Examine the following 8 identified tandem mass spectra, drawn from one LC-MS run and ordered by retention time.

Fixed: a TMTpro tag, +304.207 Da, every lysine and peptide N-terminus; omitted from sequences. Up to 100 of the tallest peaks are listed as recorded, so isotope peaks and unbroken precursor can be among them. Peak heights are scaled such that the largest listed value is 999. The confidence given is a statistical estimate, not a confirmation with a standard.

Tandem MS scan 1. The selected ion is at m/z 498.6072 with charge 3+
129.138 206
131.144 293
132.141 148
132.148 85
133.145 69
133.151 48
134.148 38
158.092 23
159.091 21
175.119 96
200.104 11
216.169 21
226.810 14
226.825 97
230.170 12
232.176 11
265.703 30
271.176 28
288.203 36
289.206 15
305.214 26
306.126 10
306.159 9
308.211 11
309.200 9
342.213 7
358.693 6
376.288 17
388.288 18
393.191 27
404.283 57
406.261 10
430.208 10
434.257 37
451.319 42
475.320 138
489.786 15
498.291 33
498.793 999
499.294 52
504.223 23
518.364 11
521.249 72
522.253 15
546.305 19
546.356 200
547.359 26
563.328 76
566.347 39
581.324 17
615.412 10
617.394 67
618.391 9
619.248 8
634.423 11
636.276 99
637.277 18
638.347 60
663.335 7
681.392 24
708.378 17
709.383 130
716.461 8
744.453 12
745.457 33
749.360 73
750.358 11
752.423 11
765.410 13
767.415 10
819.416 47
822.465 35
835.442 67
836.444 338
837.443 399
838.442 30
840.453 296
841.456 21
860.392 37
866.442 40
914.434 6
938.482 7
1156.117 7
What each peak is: tag reporter (129.138); tag reporter (131.144); tag reporter (132.141); tag reporter (132.148); tag reporter (133.145); tag reporter (133.151); tag reporter (134.148); y1-17 (158.092); y1 (175.119); whole tag (305.214); y2 (306.159); a1 (376.288); y3 (393.191); b1 (404.283); y7-18^2 (430.208); b2 (475.320); y4-17 (504.223); a3 (518.364); y4 (521.249); y4 M+1 (522.253); b3 (546.356); b3 M+1 (547.359); b4 (617.394); b4 M+1 (618.391); y5-17 (619.248); y5 (636.276); y5 M+1 (637.277); b5 (745.457); y6 (749.360); y6 M+1 (750.358); y7-17 (860.392)
Sequence: VAAAQLDQSMR
Confidence: 99%
Elemental formula: C56[13C]7H109N17[15N]2O20S | Error: +0.3 ppm | Share of listed intensity explained: 38%

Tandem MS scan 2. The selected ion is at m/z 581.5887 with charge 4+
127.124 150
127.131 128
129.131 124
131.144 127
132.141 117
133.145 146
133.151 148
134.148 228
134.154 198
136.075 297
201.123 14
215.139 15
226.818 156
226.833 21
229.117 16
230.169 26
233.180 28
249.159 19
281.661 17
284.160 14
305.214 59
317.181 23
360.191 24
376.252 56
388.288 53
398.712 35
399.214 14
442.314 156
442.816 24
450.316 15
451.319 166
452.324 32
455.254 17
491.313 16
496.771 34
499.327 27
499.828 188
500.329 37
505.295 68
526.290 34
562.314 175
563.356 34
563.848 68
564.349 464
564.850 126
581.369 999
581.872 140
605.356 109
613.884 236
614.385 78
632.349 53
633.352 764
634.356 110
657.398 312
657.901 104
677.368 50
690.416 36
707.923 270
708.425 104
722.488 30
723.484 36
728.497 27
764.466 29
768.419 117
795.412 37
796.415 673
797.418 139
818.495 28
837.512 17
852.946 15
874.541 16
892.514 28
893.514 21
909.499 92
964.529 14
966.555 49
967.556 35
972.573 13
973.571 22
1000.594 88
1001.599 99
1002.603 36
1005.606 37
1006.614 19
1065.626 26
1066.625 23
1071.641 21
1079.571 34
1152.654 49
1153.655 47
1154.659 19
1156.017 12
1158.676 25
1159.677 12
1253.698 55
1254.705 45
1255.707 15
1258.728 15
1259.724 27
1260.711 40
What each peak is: tag reporter (127.124); tag reporter (127.131); tag reporter (129.131); tag reporter (131.144); tag reporter (132.141); tag reporter (133.145); tag reporter (133.151); tag reporter (134.148); tag reporter (134.154); immonium Y (136.075); int. VE-28 (201.123); int. LT (215.139); int. VE (229.117); whole tag (305.214); b1 (376.252); y2^2 (442.314); y2^2 M+1 (442.816); y1 (451.319); y1 M+1 (452.324); y3-17^2 (491.313); y3^2 (499.828); y3^2 M+1 (500.329); b2 (505.295); b3 (562.314); y4^2 (564.349); y4^2 M+1 (564.850); a4 (605.356); y5^2 (613.884); y5^2 M+1 (614.385); b4 (633.352); b4 M+1 (634.356); y6^2 (657.398); y6^2 M+1 (657.901); y7^2 (707.923); y7^2 M+1 (708.425); y8^2 (764.466); a5 (768.419); b5 (796.415); b5 M+1 (797.418); b6 (909.499); b8-18 (1079.571)
Sequence: AEGAYLTSVEDKK
Confidence: 99%
Elemental formula: C85[13C]21H174N18[15N]6O32 | Error: +0.2 ppm | Share of listed intensity explained: 68%

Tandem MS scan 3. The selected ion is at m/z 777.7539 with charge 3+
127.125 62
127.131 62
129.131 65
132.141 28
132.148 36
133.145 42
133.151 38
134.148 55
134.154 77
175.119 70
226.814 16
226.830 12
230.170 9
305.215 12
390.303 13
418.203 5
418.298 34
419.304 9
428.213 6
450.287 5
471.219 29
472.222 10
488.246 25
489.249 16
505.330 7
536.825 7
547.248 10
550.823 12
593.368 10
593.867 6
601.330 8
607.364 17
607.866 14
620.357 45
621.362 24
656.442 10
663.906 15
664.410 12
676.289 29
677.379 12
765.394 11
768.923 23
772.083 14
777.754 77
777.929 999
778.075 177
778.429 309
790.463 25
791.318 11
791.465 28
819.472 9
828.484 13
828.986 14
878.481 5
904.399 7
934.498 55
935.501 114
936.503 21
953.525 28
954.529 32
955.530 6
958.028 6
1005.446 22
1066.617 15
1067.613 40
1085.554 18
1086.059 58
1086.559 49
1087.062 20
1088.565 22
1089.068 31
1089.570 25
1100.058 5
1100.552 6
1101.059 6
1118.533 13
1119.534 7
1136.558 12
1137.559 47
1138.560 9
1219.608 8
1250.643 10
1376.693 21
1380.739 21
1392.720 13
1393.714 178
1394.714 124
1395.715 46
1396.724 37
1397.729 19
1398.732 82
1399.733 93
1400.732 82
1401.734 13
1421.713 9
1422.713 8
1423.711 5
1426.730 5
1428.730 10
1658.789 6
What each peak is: tag reporter (127.125); tag reporter (127.131); tag reporter (129.131); tag reporter (132.141); tag reporter (132.148); tag reporter (133.145); tag reporter (133.151); tag reporter (134.148); tag reporter (134.154); y1 (175.119); whole tag (305.215); a1 (390.303); y3 (418.203); b1 (418.298); b1 M+1 (419.304); b5^2 (450.287); y4 (547.248); b7^2 (550.823); b8^2 (607.364); b8^2 M+1 (607.866); b3-17 (656.442); b9^2 (663.906); b9^2 M+1 (664.410); y5 (676.289); precursor-17^3 (772.083); precursor^3 (777.754); y6 (791.318); b12-18^2 (819.472); b12^2 (828.484); b12^2 M+1 (828.986); y7 (904.399); y8 (1005.446); y9 (1118.533); y9 M+1 (1119.534); y14 (1658.789)
Sequence: IRVPENSLITLDEENER
Confidence: 99%
Elemental formula: C93[13C]7H168N26[15N]2O35 | Error: -0.2 ppm | Share of listed intensity explained: 22%
Probable second peptide in the scan: LSDGIYLPTDR (2+), giving y4 (488.246); b2 (505.330); y5 (601.330); b3 (620.357); b4 (677.379); b5 (790.463); y8 (934.498); b6 (953.525); b7 (1066.617); y10 (1136.558)

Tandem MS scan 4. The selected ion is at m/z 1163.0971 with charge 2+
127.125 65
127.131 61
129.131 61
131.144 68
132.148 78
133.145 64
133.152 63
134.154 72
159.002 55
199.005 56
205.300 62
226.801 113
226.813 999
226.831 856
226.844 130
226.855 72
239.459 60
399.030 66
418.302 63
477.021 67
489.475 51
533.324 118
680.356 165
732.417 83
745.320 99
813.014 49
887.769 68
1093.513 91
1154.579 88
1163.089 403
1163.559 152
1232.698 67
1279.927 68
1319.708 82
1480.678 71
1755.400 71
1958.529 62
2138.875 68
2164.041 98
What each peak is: tag reporter (127.125); tag reporter (127.131); tag reporter (129.131); tag reporter (131.144); tag reporter (132.148); tag reporter (133.145); tag reporter (133.152); tag reporter (134.154); b1 (418.302); b2 (533.324); y5 (680.356); b4 (732.417); y9 (1093.513); precursor-17^2 (1154.579); precursor^2 (1163.089); b9 (1232.698); b10 (1319.708); y13 (1480.678)
Sequence: IDAQISNSVSPNDFQMVR
Confidence: 90%
Elemental formula: C93[13C]7H162N26[15N]2O33S | Error: +1.8 ppm | Share of listed intensity explained: 35%

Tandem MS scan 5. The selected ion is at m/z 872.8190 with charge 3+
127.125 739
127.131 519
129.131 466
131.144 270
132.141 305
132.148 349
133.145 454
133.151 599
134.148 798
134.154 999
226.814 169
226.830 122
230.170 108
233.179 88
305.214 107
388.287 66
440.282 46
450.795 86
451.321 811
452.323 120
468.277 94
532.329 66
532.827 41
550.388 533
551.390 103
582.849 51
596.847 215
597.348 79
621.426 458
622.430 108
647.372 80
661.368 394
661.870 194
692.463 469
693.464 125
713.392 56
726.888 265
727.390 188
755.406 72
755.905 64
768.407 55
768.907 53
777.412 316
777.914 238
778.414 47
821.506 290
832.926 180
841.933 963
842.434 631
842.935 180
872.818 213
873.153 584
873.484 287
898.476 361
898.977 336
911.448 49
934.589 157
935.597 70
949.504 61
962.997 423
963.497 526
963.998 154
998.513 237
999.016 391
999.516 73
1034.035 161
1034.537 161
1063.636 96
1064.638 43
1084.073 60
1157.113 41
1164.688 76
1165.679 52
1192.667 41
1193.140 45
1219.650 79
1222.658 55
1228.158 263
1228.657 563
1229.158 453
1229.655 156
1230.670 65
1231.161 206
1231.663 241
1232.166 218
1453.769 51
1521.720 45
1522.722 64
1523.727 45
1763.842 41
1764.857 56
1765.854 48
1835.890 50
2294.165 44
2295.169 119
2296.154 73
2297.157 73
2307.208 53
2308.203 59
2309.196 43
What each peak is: tag reporter (127.125); tag reporter (127.131); tag reporter (129.131); tag reporter (131.144); tag reporter (132.141); tag reporter (132.148); tag reporter (133.145); tag reporter (133.151); tag reporter (134.148); tag reporter (134.154); whole tag (305.214); a1 (440.282); b2^2 (450.795); y1 (451.321); y1 M+1 (452.323); b1 (468.277); b3^2 (532.329); b3^2 M+1 (532.827); y2 (550.388); y2 M+1 (551.390); y8^2 (582.849); b4^2 (596.847); b4^2 M+1 (597.348); y3 (621.426); y3 M+1 (622.430); b5^2 (661.368); b5^2 M+1 (661.870); y4 (692.463); y4 M+1 (693.464); b6^2 (726.888); b6^2 M+1 (727.390); b7-18^2 (768.407); b7-18^2 M+1 (768.907); b7^2 (777.412); b7^2 M+1 (777.914); b7^2 M+2 (778.414); y5 (821.506); b8-18^2 (832.926); b8^2 (841.933); b8^2 M+1 (842.434); b8^2 M+2 (842.935); precursor^3 (872.818); precursor^3 M+1 (873.153); precursor^3 M+2 (873.484); b9^2 (898.476); b9^2 M+1 (898.977); y6 (934.589); y6 M+1 (935.597); b10^2 (962.997); b10^2 M+1 (963.497); b10^2 M+2 (963.998); b11^2 (998.513); b11^2 M+1 (999.016); b11^2 M+2 (999.516); b12^2 (1034.035); b12^2 M+1 (1034.537); b3 (1063.636); b3 M+1 (1064.638); y8 (1164.688)
Sequence: YKYEEMTELEAAVK
Confidence: 99%
Elemental formula: C100[13C]21H193N19[15N]6O35S | Error: +0.5 ppm | Share of listed intensity explained: 80%

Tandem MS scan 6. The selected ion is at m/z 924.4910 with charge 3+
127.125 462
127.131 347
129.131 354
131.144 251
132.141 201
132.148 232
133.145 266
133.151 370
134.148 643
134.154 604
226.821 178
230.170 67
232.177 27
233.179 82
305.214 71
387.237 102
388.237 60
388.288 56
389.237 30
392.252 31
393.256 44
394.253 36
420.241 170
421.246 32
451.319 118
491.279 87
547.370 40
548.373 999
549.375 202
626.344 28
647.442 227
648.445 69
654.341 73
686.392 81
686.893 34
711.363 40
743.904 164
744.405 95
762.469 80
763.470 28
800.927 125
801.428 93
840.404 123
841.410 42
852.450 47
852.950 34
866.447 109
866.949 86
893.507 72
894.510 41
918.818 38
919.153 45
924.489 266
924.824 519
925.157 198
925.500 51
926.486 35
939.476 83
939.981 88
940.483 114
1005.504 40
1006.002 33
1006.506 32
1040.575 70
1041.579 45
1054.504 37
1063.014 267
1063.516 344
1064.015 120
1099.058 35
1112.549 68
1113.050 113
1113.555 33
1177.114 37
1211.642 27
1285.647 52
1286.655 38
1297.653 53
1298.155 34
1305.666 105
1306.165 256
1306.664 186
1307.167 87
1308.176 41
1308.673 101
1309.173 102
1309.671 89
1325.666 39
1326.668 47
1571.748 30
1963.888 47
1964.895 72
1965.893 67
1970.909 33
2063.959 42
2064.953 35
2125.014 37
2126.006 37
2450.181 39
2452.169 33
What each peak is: tag reporter (127.125); tag reporter (127.131); tag reporter (129.131); tag reporter (131.144); tag reporter (132.141); tag reporter (132.148); tag reporter (133.145); tag reporter (133.151); tag reporter (134.148); tag reporter (134.154); whole tag (305.214); b1 (420.241); b1 M+1 (421.246); y1 (451.319); b2 (491.279); y2 (548.373); y2 M+1 (549.375); a3 (626.344); y3 (647.442); y3 M+1 (648.445); b3 (654.341); b7^2 (686.392); b7^2 M+1 (686.893); b4 (711.363); b8^2 (743.904); b8^2 M+1 (744.405); y4 (762.469); y4 M+1 (763.470); b9^2 (800.927); b9^2 M+1 (801.428); b5 (840.404); b5 M+1 (841.410); b10^2 (866.447); b10^2 M+1 (866.949); y5 (893.507); y5 M+1 (894.510); precursor-17^3 (918.818); precursor-17^3 M+1 (919.153); precursor^3 (924.489); precursor^3 M+1 (924.824); precursor^3 M+2 (925.157); b6 (939.476); b12^2 (1005.504); b12^2 M+1 (1006.002); b12^2 M+2 (1006.506); y6 (1040.575); y6 M+1 (1041.579); b13-17^2 (1054.504); b13^2 (1063.014); b13^2 M+1 (1063.516); b13^2 M+2 (1064.015); b14^2 (1112.549); b14^2 M+1 (1113.050); b14^2 M+2 (1113.555); y8 (1285.647); y8 M+1 (1286.655); b13 (2125.014); b13 M+1 (2126.006)
Sequence: DAYGEVKDNMFMDVPK
Confidence: 99%
Elemental formula: C105[13C]21H198N22[15N]6O36S2 | Error: +0.7 ppm | Share of listed intensity explained: 78%

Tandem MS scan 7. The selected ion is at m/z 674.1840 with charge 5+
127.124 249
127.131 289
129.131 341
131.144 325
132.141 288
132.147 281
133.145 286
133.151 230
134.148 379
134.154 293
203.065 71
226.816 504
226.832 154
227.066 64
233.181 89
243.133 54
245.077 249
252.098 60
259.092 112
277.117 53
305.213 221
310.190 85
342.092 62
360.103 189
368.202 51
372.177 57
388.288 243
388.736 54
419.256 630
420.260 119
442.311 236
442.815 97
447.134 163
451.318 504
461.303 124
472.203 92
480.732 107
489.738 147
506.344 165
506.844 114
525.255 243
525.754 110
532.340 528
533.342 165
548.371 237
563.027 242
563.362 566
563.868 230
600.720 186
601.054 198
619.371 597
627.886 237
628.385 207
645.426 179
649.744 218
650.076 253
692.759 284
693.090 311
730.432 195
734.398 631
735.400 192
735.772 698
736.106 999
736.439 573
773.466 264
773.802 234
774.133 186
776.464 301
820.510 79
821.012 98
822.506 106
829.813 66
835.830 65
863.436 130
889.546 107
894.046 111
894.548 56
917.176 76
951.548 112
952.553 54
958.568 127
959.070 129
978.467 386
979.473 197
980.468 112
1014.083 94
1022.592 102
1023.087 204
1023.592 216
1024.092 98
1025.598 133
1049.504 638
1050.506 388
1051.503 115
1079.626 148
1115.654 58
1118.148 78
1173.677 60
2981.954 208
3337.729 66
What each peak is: tag reporter (127.124); tag reporter (127.131); tag reporter (129.131); tag reporter (131.144); tag reporter (132.141); tag reporter (132.147); tag reporter (133.145); tag reporter (133.151); tag reporter (134.148); tag reporter (134.154); int. SD (203.065); int. DE-18 (227.066); int. IE (243.133); int. DE (245.077); int. EE (259.092); int. EF (277.117); whole tag (305.213); int. DED-18 (342.092); int. DED (360.103); int. IEE (372.177); b1 (419.256); b1 M+1 (420.260); y2^2 (442.311); y2^2 M+1 (442.815); int. SDED (447.134); y1 (451.318); y3^2 (506.344); y3^2 M+1 (506.844); b2 (532.340); b2 M+1 (533.342); y6^3 (563.027); y4^2 (563.362); y4^2 M+1 (563.868); y7^3 (600.720); y7^3 M+1 (601.054); b3 (619.371); y5^2 (627.886); y5^2 M+1 (628.385); y8^3 (649.744); y8^3 M+1 (650.076); y9^3 (692.759); y9^3 M+1 (693.090); b4 (734.398); b4 M+1 (735.400); y10^3 (735.772); y10^3 M+1 (736.106); y10^3 M+2 (736.439); y11^3 (773.466); y11^3 M+1 (773.802); y11^3 M+2 (774.133); int. EFLK (822.506); b5 (863.436); b6 (978.467); b6 M+1 (979.473); b6 M+2 (980.468); b7 (1049.504); b7 M+1 (1050.506); b7 M+2 (1051.503)
Sequence: NLSDEDAIEEFLKENQKK
Confidence: 99%
Elemental formula: C124[13C]28H248N28[15N]8O47 | Error: +0.3 ppm | Share of listed intensity explained: 75%

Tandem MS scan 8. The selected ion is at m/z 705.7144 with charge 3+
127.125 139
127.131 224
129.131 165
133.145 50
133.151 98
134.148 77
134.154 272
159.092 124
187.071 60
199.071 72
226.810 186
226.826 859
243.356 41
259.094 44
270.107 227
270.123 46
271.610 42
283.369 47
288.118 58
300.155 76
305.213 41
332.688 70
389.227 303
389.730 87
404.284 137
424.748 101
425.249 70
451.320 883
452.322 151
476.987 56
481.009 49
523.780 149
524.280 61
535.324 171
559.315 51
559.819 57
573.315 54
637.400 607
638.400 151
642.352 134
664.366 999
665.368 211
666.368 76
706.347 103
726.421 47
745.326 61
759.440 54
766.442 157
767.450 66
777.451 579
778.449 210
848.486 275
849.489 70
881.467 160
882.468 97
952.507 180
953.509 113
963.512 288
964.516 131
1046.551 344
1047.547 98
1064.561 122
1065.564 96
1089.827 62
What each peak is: tag reporter (127.125); tag reporter (127.131); tag reporter (129.131); tag reporter (133.145); tag reporter (133.151); tag reporter (134.148); tag reporter (134.154); immonium W (159.092); int. AD (187.071); int. ADT-18 (270.107); int. ADT (288.118); int. IAD (300.155); whole tag (305.213); b1 (404.284); y1 (451.320); y1 M+1 (452.322); b2 (535.324); y2 (637.400); y2 M+1 (638.400); b3 (664.366); b3 M+1 (665.368); b3 M+2 (666.368); b4-18 (759.440); y3 (766.442); y3 M+1 (767.450); b4 (777.451); b4 M+1 (778.449); b5 (848.486); b5 M+1 (849.489); y4 (881.467); y4 M+1 (882.468); y5 (952.507); y5 M+1 (953.509); b6 (963.512); b6 M+1 (964.516); b7-18 (1046.551); b7-18 M+1 (1047.547); b7 (1064.561); b7 M+1 (1065.564)
Sequence: VMEIADTVADEWK
Confidence: 99%
Elemental formula: C82[13C]14H153N17[15N]4O29S | Error: -0.1 ppm | Share of listed intensity explained: 74%

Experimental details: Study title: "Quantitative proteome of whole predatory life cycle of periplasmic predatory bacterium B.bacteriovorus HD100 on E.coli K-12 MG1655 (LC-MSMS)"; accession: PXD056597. The biological material was derived from Bdellovibrio bacteriovorus HD100. The sample: strain: HD100 and K-12 MG1655; material: cell pellet; genotype: wild type; medium: Ca/HEPES buffer. The peptides come from proteins digested with trypsin. Spectra from Orbitrap Fusion Lumos.